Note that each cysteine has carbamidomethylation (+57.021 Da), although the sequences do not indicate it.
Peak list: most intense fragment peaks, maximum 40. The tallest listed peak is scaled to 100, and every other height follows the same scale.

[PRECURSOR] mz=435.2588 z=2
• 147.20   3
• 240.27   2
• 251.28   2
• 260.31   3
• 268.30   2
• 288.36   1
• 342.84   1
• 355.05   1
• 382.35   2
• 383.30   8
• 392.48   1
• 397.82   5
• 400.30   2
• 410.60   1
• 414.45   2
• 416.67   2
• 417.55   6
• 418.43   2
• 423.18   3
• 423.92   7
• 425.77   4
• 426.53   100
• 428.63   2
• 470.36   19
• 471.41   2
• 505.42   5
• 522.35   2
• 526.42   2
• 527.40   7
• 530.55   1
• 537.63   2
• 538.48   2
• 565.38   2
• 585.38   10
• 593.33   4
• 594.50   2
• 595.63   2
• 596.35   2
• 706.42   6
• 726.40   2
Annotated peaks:
- y1 +K, 147.20
- y2 +I, 260.31
- y4 +PI, 470.36
- y5 +D, 585.38
- b4, 400.30
- b3-NH3, 268.30
- b4-H2O, 382.35
- b4-NH3, 383.30
- b6-NH3, 593.33
- b7-NH3, 706.42
- prec-H2O(2+), 426.53
- y4 13C, 471.41
- b6-NH3 13C, 594.50
Top candidate: QGVDPIIK 0.99
Molecular formula: C39H68N10O12
Theoretical neutral mass: 868.5018 Da
Precursor mass error: +1.4 ppm
Intensity explained: 69%
Cleavages seen: 4 of 7
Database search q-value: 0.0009
Measured neutral mass: 868.503 Da
Order taken from the database: Q1-V3, P5-I6

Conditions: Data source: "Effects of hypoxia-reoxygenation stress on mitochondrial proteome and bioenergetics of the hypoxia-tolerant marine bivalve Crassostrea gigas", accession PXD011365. The sample material stems from Magallana gigas. Sample details: material: gill mitochondria; extract: phosphoprotein-enriched mitochondrial proteins. Proteins were proteolysed with trypsin. The fragment scans are low resolution (about ±0.5 m/z).